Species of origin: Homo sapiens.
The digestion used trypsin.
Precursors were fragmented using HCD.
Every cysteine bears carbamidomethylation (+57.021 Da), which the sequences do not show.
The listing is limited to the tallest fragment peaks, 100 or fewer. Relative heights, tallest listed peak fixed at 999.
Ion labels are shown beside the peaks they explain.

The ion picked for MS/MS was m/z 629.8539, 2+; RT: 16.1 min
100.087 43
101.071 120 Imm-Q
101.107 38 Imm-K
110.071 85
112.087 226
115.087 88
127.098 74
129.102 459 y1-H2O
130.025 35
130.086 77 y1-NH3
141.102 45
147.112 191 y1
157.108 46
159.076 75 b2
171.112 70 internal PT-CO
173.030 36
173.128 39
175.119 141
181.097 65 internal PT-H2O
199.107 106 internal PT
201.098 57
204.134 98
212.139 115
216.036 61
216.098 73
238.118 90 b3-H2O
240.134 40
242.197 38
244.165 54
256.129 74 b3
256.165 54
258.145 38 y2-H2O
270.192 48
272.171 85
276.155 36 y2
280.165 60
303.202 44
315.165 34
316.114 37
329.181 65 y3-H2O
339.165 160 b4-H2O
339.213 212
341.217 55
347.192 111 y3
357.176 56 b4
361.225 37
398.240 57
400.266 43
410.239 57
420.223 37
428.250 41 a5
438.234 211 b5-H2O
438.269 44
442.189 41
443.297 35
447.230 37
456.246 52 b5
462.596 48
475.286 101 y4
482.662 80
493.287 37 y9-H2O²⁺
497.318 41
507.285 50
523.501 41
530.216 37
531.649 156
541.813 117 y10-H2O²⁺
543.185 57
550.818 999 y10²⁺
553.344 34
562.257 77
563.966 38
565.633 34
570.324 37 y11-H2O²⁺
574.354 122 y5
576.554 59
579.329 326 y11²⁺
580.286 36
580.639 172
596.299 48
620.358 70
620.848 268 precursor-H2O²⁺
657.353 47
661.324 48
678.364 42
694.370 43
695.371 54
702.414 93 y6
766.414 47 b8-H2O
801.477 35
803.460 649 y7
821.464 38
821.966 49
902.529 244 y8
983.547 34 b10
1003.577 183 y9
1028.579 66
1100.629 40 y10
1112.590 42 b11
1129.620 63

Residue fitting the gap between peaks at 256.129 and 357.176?
The step is 101.047; threonine (T) has residue mass 101.048 and matches it.

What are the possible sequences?
TGPTVTQVKAEK, high

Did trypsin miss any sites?
1 skipped, after K9.

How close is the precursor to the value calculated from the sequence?
Theory gives m/z 629.8537; the error is then +0.3 ppm.

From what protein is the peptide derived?
Treacle protein (TCOF1, Q13428), residues 747 to 758.

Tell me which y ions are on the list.
y1, y2, y3, y4, y5, y6, y7, y8, y9, y10 and y11.